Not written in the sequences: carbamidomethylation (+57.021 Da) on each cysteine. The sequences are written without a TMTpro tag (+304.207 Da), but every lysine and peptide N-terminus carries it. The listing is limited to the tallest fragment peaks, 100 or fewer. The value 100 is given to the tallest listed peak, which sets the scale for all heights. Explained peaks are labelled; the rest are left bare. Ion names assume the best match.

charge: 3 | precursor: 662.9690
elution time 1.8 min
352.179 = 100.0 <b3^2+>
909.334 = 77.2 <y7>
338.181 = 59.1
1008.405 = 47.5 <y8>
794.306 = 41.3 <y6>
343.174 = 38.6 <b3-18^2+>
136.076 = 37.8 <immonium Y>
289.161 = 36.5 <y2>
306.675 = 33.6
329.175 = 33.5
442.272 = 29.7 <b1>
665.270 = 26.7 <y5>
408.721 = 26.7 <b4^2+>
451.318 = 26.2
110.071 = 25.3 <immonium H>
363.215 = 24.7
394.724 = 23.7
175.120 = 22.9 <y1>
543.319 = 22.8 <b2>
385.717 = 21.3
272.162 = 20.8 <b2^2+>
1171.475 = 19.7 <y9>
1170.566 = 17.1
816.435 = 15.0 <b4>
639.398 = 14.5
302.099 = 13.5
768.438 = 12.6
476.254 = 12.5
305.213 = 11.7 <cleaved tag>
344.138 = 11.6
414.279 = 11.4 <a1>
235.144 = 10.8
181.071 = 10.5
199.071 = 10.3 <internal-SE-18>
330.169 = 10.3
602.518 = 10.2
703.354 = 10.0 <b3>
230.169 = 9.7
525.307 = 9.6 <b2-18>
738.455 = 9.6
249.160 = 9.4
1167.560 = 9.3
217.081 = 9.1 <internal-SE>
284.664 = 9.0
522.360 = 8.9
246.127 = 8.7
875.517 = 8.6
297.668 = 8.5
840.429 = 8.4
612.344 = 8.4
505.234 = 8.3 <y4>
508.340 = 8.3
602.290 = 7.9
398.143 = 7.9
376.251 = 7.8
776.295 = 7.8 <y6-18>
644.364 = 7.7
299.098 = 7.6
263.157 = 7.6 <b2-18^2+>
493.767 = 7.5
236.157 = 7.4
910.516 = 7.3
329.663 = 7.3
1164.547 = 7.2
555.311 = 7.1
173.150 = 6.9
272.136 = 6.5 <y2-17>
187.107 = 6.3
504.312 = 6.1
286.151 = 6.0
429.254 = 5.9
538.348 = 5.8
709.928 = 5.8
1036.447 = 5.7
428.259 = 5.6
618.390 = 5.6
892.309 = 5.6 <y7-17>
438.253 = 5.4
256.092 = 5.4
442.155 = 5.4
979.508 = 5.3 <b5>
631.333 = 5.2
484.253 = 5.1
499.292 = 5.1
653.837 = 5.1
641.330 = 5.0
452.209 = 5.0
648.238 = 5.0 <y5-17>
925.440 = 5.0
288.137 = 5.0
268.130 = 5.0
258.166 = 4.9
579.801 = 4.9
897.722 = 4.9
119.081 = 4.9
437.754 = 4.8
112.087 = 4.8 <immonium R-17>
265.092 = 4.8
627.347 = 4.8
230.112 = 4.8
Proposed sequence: HTCIYVDECSENR (99%)
PTMs: only the fixed ones | Chemical formula: C75[13C]7H128N22[15N]2O29S2 | Calculated monoisotopic mass: 1985.8896 Da | Precursor mass error: -2.2 ppm | Protein's organism: Homo sapiens | Observed mass: 1985.885 Da | Order not fixed by the main ion series: S10-E11

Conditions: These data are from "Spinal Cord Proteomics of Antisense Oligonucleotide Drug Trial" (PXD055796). The sample material stems from Homo sapiens. Experimental condition: run type: fraction series; material: spinal cord tissue; extract: high-pH reversed-phase peptide fraction; fraction: 43. Peptides were generated by digestion with trypsin. Fragment spectra were generated by HCD and measured on Orbitrap Astral.